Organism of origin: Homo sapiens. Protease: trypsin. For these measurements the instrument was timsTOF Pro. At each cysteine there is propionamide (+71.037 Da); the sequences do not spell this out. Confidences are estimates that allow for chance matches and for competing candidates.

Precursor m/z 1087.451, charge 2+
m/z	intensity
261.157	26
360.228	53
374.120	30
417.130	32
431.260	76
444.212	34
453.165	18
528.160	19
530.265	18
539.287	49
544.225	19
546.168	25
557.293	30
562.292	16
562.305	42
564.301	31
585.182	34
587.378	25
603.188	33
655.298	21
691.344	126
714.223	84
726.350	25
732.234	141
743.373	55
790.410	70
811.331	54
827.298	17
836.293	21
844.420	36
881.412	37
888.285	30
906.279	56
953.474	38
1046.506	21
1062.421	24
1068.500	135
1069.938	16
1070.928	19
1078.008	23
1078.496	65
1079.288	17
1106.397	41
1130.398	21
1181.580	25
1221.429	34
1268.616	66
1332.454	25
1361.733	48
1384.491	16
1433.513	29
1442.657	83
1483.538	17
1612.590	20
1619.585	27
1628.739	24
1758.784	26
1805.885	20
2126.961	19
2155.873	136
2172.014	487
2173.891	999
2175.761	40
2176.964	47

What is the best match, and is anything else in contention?
GDDEEGECSIDYVEMAVNK (99%)

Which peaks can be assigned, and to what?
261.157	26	y2
360.228	53	y3
374.120	30	internal-DEE
417.130	32	b4
431.260	76	y4
444.212	34	?
453.165	18	?
528.160	19	b5-H2O
530.265	18	?
539.287	49	?
544.225	19	?
546.168	25	b5
557.293	30	?
562.292	16	?
562.305	42	y5
564.301	31	?
585.182	34	b6-H2O
587.378	25	?
603.188	33	b6
655.298	21	?
691.344	126	y6
714.223	84	b7-H2O
726.350	25	?
732.234	141	b7
743.373	55	?
790.410	70	y7
811.331	54	?
827.298	17	?
836.293	21	?
844.420	36	?
881.412	37	?
888.285	30	b8-H2O
906.279	56	b8
953.474	38	y8
1046.506	21	?
1062.421	24	?
1068.500	135	y9
1069.938	16	?
1070.928	19	?
1078.008	23	?
1078.496	65	?
1079.288	17	?
1106.397	41	b10
1130.398	21	?
1181.580	25	y10
1221.429	34	b11
1268.616	66	y11
1332.454	25	?
1361.733	48	?
1384.491	16	b12
1433.513	29	?
1442.657	83	y12
1483.538	17	b13
1612.590	20	b14
1619.585	27	?
1628.739	24	y14
1758.784	26	?
1805.885	20	?
2126.961	19	?
2155.873	136	?
2172.014	487	?
2173.891	999	precursor
2175.761	40	?
2176.964	47	?

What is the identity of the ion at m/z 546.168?
You are looking at b5 at m/z 546.168, which corresponds to the first 5 residues (GDDEE), charge 1+.